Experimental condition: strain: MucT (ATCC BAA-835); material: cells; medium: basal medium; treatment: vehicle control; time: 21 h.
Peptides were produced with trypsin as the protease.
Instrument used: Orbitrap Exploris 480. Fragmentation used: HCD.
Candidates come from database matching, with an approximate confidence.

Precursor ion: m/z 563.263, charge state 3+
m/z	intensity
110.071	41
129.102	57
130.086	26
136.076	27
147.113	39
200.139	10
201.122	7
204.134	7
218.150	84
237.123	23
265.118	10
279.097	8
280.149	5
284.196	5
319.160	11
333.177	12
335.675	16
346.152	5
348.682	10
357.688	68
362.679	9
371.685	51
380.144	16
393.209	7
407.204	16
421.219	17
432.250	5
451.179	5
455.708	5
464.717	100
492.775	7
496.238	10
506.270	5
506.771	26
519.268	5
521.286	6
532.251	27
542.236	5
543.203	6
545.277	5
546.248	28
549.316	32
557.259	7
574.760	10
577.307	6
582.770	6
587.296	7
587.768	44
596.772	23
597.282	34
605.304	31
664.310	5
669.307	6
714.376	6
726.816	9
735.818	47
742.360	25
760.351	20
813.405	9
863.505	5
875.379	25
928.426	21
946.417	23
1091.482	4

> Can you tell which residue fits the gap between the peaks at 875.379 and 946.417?
A gap of 71.038 fits alanine (A), residue mass 71.037.

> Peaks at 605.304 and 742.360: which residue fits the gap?
gap=137.056; residue=histidine (H); residue mass=137.059

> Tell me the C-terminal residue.
The residue is lysine (K).

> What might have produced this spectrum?
#1 TYRPSHADYTYDAK | 99%

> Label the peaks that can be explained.
ion	m/z
immonium H	110.071
y1-H2O	129.102
y1-NH3	130.086
immonium Y	136.076
y1	147.113
y2-H2O	200.139
y2-NH3	201.122
y2	218.150
a2	237.123
b2	265.118
internal DY	279.097
y3	333.177
b6-H2O 2+	362.679
b6 2+	371.685
internal DYT	380.144
b7 2+	407.204
b3	421.219
internal ADYT	451.179
b8-H2O 2+	455.708
b8 2+	464.717
y4	496.238
y9 2+	542.236
b9 2+	546.248
prec-H2O 3+	557.259
a5	577.307
b5-H2O	587.296
b10-H2O 2+	587.768
b10 2+	596.772
y5	597.282
b5	605.304
b12-H2O 2+	726.816
b12 2+	735.818
b6	742.360
y6	760.351
b7	813.405
y7	875.379
b8	928.426
y8	946.417
b9	1091.482

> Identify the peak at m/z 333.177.
Ion: y3. m/z: 333.177. Corresponds to the last 3 residues (DAK), charge 1+.